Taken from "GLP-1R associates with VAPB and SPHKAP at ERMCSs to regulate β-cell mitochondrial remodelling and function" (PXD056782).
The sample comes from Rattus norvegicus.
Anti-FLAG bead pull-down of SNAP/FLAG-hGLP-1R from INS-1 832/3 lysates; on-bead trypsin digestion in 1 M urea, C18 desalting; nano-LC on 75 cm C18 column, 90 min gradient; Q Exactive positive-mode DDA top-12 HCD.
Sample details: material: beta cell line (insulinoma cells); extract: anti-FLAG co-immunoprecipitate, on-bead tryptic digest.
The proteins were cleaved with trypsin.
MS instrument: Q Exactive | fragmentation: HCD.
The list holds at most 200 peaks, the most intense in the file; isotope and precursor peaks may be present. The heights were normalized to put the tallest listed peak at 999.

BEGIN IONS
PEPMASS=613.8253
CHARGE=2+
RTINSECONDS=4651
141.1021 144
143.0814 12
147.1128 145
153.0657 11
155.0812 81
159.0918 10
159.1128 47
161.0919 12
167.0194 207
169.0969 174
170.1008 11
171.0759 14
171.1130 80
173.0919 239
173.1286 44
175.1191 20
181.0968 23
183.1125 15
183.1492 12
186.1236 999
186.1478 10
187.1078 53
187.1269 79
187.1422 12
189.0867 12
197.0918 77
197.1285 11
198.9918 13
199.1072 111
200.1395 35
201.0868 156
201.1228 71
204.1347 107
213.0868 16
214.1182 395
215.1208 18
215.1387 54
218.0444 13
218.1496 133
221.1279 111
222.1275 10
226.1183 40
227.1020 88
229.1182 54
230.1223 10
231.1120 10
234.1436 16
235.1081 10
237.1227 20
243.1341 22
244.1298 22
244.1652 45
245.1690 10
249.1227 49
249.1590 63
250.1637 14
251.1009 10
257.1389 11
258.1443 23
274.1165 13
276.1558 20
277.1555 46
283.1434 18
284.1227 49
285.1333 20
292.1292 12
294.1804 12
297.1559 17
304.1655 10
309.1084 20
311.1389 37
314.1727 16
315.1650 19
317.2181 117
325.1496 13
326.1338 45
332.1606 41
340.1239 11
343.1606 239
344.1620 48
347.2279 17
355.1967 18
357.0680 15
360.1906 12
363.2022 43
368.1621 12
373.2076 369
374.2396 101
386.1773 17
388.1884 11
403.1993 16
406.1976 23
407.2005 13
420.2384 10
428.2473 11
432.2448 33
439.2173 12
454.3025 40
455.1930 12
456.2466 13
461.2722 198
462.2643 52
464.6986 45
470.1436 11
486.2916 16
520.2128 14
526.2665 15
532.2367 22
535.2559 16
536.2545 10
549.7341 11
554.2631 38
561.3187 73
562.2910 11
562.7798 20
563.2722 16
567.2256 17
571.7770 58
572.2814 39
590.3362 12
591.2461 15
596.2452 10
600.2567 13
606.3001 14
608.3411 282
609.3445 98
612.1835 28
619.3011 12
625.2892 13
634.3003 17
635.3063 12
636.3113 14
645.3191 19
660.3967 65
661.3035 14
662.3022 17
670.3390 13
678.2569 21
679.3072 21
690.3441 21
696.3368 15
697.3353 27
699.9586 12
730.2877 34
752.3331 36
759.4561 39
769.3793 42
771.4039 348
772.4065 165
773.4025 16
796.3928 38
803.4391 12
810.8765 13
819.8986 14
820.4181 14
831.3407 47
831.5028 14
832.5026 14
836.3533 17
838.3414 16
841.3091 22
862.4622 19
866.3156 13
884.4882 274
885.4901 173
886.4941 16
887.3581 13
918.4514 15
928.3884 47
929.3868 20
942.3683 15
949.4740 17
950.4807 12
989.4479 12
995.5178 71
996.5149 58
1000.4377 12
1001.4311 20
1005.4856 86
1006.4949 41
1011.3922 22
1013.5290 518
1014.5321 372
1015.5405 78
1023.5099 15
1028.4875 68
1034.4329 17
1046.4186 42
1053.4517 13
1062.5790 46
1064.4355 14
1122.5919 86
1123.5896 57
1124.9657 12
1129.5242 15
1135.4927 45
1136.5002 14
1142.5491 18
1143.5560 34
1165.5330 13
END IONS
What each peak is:
| m/z | ion |
|---|---|
| 147.1128 | y1 +K |
| 218.1496 | y2 +A |
| 317.2181 | y3 +V |
| 374.2396 | y4 +G |
| 461.2722 | y5 +S |
| 608.3411 | y6 +F |
| 771.4039 | y7 +Y |
| 884.4882 | y8 +L |
| 1013.5290 | y9 +E |
| 214.1182 | b2 +NV |
| 343.1606 | b3 +E |
| 456.2466 | b4 +L |
| 200.1395 | y2-18 |
| 201.1228 | y2-17 |
| 995.5178 | y9-18 |
| 197.0918 | b2-17 |
| 325.1496 | b3-18 |
| 326.1338 | b3-17 |
| 439.2173 | b4-17 |
| 186.1236 | a2 |
| 315.1650 | a3 |
| 428.2473 | a4 |
| 171.1130 | internal VA |
| 215.1387 | internal EL-28 |
| 226.1183 | internal SGV-18 |
| 229.1182 | internal VE |
| 235.1081 | internal FS |
| 243.1341 | internal EL |
| 244.1298 | internal SGV |
| 249.1590 | internal LY-28 |
| 274.1165 | internal FSG-18 |
| 277.1555 | internal LY |
| 283.1434 | internal YF-28 |
| 292.1292 | internal FSG |
| 311.1389 | internal YF |
| 388.1884 | internal ELY-18 |
| 406.1976 | internal ELY |
| 455.1930 | internal YFSG |
| 187.1269 | a2 M+1 |
| 215.1208 | b2 M+1 |
| 230.1223 | internal VE M+1 |
| 250.1637 | internal LY-28 M+1 |
| 344.1620 | b3 M+1 |
| 407.2005 | internal ELY M+1 |
| 609.3445 | y6 M+1 |
| 772.4065 | y7 M+1 |
| 885.4901 | y8 M+1 |
| 886.4941 | y8 M+2 |
| 996.5149 | y9-18 M+1 |
| 1014.5321 | y9 M+1 |
| 1015.5405 | y9 M+2 |
Putative peptide: NVELYFSGVAK 0.99
Chemical formula: C57H87N13O17
Bond coverage: 9 of 10
Observed mass: 1225.636 Da
Order taken from the database: N1-V2